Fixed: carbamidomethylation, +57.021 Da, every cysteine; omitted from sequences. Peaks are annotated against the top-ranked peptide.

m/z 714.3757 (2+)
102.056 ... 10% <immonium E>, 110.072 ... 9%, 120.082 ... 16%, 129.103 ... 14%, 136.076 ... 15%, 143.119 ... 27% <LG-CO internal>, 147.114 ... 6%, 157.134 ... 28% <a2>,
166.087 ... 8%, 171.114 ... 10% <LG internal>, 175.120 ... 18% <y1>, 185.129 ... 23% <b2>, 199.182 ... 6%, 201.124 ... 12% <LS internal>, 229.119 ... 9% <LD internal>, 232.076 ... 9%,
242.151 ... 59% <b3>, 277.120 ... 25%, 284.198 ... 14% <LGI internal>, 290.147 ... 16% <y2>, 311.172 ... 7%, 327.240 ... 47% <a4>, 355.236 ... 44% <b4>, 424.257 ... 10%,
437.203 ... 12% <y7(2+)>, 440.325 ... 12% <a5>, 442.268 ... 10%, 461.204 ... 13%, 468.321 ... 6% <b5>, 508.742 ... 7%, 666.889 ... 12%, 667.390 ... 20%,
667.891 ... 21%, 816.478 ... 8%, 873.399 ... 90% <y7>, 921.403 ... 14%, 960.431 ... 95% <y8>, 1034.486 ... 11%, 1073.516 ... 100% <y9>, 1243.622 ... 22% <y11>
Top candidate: ALGILSPEELDDR
Certainty: 0.99
PTMs: none; Calculated monoisotopic mass: 1426.7304 Da; Precursor error: +4.5 ppm; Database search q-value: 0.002; Measured neutral mass: 1426.737 Da; Termini: one end was not made by the enzyme

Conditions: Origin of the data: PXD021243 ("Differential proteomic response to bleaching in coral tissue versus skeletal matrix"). The sample: organism: Montipora capitata; material: skeletal matrix; treatment: non-bleached. Digestion: trypsin. Which instrument and fragmentation? Q Exactive and HCD.